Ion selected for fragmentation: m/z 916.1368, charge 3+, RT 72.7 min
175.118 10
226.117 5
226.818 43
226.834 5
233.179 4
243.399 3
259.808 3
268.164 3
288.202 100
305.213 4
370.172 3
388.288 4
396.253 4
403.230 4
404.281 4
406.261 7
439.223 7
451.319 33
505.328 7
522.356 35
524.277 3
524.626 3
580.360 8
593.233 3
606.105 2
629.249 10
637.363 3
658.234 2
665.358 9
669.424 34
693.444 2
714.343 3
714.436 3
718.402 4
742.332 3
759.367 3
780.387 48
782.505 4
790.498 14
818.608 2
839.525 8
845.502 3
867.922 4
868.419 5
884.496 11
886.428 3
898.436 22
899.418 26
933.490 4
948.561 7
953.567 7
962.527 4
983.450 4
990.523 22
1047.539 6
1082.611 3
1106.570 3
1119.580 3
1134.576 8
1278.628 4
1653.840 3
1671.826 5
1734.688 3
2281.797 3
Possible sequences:
1. [+304.2071]-TVC[+57.0215]DPLGSGSANNSENGLFAK[+304.2071], 99%
Modified residues: a TMTpro tag on the N-terminus, carbamidomethylation on C3 and a TMTpro tag on K21
Calculated mass: 2745.3889 Da
Error: -0.1 ppm
Cleavages seen: 15 of 20
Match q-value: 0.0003
Neutral mass: 2745.389 Da
Identified fragments:
* 780.387 = b(4)
* 522.356 = y(2)
* 669.424 = y(3)
* 451.319 = y(1)
* 990.523 = b(6)
* 665.358 = b(3)
* 839.525 = y(5)
* 1134.576 = b(8)
* 953.567 = y(6)
* 505.328 = b(2)
* 406.261 = b(1)
* 1047.539 = b(7)
* 782.505 = y(4)
* 962.527 = a(6)
* 1278.628 = b(10)
* 305.213 = tag ion
* 1082.611 = y(7)
* 268.164 = int(PLG)
* 637.363 = a(3)
Probable second peptide in the scan: [+304.2071]-VNAENTWM[+15.9949]SGPQYGTPIEK[+304.2071] (3+), giving y(2) 580.360, y(3) 693.444, b(4) 718.402, y(4) 790.498, b(6) 933.490, y(6) 948.561, b(7) 1119.580

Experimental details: The biological material was derived from Bdellovibrio bacteriovorus HD100. Sample details: strain: HD100 and K-12 MG1655; material: cell pellet; genotype: wild type; medium: Ca/HEPES buffer. Proteolysis was carried out with trypsin. Analysis was carried out on Orbitrap Fusion Lumos.